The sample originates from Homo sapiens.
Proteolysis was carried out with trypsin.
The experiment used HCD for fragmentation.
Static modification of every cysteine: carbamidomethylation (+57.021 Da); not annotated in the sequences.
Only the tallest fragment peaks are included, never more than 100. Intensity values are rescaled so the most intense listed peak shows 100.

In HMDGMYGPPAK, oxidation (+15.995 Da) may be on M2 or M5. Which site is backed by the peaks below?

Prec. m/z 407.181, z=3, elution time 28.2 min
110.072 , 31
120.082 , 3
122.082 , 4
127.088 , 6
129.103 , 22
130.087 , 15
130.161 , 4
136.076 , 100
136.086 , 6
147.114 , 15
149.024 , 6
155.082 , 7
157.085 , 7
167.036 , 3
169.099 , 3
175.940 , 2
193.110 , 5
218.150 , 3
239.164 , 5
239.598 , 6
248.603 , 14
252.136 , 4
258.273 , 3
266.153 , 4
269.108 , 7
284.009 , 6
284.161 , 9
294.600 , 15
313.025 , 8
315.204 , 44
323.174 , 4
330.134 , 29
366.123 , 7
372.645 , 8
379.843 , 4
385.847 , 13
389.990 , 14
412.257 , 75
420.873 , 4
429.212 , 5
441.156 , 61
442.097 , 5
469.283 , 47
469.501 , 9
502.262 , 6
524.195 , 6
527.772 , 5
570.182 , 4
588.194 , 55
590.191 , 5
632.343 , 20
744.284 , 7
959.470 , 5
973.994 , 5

Answer: M5 (HMDGM[+15.9949]YGPPAK). Supporting ion data: b2 at 269.108 and b4 at 441.156. Fit: M5, not M2.

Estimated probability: 0.99
Identified fragments: 110.072 [imm(H)], 127.088 [int GP-28], 129.103 [y1-18], 130.087 [y1-17], 136.076 [imm(Y)], 147.114 [y1], 155.082 [int GP], 169.099 [int PA], 218.150 [y2], 252.136 [int GPP], 266.153 [int PPA], 269.108 [b2], 294.600 [b5^2], 315.204 [y3], 323.174 [int GPPA], 366.123 [b3-18], 385.847 [parent-64^3], 412.257 [y4], 441.156 [b4], 469.283 [y5], 524.195 [b5-64], 570.182 [b5-18], 588.194 [b5], 632.343 [y6], 744.284 [b7-64]